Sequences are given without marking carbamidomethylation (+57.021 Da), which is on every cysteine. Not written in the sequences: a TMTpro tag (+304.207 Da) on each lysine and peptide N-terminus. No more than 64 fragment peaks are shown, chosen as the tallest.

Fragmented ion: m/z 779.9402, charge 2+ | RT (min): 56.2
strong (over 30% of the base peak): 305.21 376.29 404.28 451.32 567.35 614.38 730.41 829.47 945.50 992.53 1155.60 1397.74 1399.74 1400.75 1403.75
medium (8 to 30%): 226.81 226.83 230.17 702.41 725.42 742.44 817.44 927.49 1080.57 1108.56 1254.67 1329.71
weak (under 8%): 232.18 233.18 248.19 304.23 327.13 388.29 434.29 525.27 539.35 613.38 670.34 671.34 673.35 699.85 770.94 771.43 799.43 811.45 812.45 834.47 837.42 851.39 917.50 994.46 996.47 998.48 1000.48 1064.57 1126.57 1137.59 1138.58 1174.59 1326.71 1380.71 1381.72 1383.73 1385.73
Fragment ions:
y1: 451.32
y2: 614.38
y3: 742.44
y4: 829.47
y5: 992.53
y6: 1155.60
b1: 404.28
b2: 567.35
b3: 730.41
b4: 817.44
b5: 945.50
b6: 1108.56
y1-NH3: 434.29
y3-NH3: 725.42
y4-H2O: 811.45
y4-NH3: 812.45
y6-H2O: 1137.59
y6-NH3: 1138.58
b4-H2O: 799.43
b5-H2O: 927.49
a1: 376.29
a2: 539.35
a3: 702.41
a5: 917.50
a6: 1080.57
prec-H2O++: 770.94
prec-NH3++: 771.43
int YY: 327.13
tag ion: 305.21
Top candidate: VYYSQYK
Match probability: 99%
PTMs: only the fixed ones
Theoretical neutral mass: 1557.8688 Da
Precursor mass error: -1.9 ppm
Matched intensity: 65%
Backbone bonds with an ion: 6 of 6
Neutral mass: 1557.866 Da

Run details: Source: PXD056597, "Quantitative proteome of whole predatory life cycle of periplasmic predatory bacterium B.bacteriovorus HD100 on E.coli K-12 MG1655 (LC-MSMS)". Taxonomy: Bdellovibrio bacteriovorus HD100. The sample: strain: HD100 and K-12 MG1655; material: cell pellet; genotype: wild type; medium: Ca/HEPES buffer. Digest: trypsin. Mass spectrometer used: Orbitrap Fusion Lumos.